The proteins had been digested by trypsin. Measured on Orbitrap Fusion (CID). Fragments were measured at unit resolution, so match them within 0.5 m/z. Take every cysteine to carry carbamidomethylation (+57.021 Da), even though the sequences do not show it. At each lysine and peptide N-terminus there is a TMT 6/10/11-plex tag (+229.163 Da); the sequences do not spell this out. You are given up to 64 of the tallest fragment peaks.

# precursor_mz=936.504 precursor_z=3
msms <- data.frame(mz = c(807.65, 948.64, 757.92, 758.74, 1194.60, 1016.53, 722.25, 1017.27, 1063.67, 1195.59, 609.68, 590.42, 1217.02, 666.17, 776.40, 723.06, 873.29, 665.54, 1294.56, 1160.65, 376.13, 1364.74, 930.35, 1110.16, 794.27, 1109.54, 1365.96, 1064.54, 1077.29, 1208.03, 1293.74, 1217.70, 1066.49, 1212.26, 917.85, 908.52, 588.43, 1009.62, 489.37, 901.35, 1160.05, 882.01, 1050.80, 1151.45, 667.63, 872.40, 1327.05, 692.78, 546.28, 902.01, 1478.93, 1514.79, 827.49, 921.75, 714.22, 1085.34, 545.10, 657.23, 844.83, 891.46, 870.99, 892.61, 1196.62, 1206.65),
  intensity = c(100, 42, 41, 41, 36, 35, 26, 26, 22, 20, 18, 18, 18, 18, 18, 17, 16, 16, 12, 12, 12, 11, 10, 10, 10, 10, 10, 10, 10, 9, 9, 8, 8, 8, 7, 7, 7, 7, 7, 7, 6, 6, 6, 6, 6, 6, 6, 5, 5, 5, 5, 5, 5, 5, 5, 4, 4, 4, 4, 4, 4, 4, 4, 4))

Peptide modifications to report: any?
No modifications to list.

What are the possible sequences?
- RSDNVVTSELLAVMDGDWTLK - 0.99

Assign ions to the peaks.
376.13 [y1]; 489.37 [y2]; 545.10 [b8++]; 588.43 [b3]; 590.42 [y3]; 609.68 [b9++]; 666.17 [b10++]; 722.25 [b11++]; 757.92 [b12++]; 776.40 [y4]; 807.65 [b13++]; 873.29 [b14++]; 891.46 [y5]; 948.64 [y6]; 1016.53 [b17++]; 1063.67 [y7]; 1064.54 [y7 iso1]; 1109.54 [b18++]; 1160.05 [b19++]; 1194.60 [y8]; 1195.59 [y8 iso1]; 1208.03 [b20-H2O++ or b20-NH3++]; 1217.02 [b20++]; 1217.70 [b9]; 1293.74 [y9]; 1364.74 [y10]; 1514.79 [b12]

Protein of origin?
Prostaglandin F2 receptor negative regulator (PTGFRN, Q9P2B2), residues 454 to 474.

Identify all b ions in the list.
b3, b8, b9, b10, b11, b12, b13, b14, b17, b18, b19 and b20.